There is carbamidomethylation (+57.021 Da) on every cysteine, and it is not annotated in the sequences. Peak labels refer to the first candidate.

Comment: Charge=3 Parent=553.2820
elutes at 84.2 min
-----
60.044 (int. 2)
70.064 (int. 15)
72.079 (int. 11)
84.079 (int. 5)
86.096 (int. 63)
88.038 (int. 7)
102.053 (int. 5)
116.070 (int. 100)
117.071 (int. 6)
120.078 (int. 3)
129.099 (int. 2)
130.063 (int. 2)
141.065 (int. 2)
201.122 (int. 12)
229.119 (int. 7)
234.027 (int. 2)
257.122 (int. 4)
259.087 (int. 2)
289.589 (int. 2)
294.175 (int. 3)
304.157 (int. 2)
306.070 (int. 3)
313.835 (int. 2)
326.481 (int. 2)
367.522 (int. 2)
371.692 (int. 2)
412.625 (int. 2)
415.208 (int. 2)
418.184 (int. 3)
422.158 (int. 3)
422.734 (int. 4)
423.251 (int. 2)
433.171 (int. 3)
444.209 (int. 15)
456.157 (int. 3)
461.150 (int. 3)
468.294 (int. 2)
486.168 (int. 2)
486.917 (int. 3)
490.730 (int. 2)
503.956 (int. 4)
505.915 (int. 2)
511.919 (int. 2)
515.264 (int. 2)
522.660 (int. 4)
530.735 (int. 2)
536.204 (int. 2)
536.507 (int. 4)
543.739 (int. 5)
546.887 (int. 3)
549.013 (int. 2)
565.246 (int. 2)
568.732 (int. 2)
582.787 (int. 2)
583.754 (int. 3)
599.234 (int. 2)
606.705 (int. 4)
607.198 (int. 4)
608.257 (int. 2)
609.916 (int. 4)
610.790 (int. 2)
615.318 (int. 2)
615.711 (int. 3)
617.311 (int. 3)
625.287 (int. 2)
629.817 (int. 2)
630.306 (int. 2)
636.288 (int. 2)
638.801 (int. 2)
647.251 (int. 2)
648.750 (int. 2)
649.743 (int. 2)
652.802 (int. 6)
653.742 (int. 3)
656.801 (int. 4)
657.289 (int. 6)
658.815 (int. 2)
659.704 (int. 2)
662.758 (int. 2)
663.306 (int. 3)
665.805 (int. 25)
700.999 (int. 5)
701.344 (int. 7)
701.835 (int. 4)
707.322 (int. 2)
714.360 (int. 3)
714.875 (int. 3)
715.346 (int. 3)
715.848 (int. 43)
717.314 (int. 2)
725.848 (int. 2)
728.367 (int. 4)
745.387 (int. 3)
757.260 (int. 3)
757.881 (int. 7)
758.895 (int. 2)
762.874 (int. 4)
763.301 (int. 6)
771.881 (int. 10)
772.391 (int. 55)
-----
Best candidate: none found
Observed mass: 1656.824 Da

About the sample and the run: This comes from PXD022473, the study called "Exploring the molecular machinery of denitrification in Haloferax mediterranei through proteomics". The sample is from Haloferax mediterranei ATCC 33500. Conditions of this sample: strain: R-4 (ATCC 33500); material: membrane fraction (detergent micelles); genotype: wild type; treatment: anaerobic with 50 mM nitrate (denitrifying); time: 6 days anaerobic incubation; medium: 20% salt water with 0.5% yeast extract; extract: Triton X-100 solubilised membrane proteins; method: reversed-phase peptide LC, positive ESI QTOF, Auto MS/MS. Peptides were produced with trypsin as the protease. Fragmentation mode: CID.